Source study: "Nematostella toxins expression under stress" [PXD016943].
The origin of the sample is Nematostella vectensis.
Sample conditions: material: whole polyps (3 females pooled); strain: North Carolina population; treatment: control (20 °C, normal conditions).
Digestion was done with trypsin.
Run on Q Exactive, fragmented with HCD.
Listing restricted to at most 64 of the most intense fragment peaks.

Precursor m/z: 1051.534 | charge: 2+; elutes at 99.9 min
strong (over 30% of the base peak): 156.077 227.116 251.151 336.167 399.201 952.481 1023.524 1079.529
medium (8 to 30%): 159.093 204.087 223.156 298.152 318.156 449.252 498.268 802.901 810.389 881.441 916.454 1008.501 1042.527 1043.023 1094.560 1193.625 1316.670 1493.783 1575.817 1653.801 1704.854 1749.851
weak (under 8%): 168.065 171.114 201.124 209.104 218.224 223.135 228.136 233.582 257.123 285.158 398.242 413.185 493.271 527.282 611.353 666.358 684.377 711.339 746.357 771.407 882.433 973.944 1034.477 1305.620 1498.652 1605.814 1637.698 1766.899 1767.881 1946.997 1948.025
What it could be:
1) TPHIC[Carbamidomethyl]GGSVVAPEWIVTAAH (prob. 0.99)
Calculated monoisotopic mass: 2101.0415 Da
Bond coverage: 14 of 19
Taxon: Nematostella vectensis
Measured neutral mass: 2101.053 Da
Peptide ends: one end was not made by the enzyme
Assignments:
m/z 156.077: y1
m/z 159.093: imm. W
m/z 171.114: a2
m/z 201.124: int(VT)
m/z 209.104: y2-18
m/z 223.156: int(HI-28)
m/z 227.116: y2
m/z 251.151: int(HI)
m/z 298.152: y3
m/z 318.156: b3-18
m/z 336.167: b3
m/z 399.201: y4
m/z 413.185: int(PEW)
m/z 449.252: b4
m/z 498.268: y5
m/z 611.353: y6
m/z 746.357: b14^2+
m/z 802.901: b15^2+
m/z 952.481: y18^2+
m/z 1008.501: b10
m/z 1023.524: y9
m/z 1042.527: p-18^2+
m/z 1043.023: p-17^2+
m/z 1079.529: b11
m/z 1094.560: y10
m/z 1193.625: y11
m/z 1305.620: b13
m/z 1493.783: y15
m/z 1653.801: y16
m/z 1766.899: y17
m/z 1946.997: b19